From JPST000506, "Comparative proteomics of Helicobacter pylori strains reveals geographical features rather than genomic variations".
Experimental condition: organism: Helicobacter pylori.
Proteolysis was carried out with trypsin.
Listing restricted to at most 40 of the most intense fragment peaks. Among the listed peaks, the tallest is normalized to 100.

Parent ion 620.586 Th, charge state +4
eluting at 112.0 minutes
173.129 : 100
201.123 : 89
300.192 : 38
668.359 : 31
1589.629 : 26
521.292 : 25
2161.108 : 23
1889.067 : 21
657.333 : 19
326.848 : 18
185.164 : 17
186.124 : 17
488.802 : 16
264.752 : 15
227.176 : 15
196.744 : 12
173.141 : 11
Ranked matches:
- SLVIYPFHLGVTEAGNLFSSSIK: uncertain
Identified fragments:
521.292,y5
668.359,y6 +F
201.123,b2 +SL
300.192,b3 +V
173.129,a2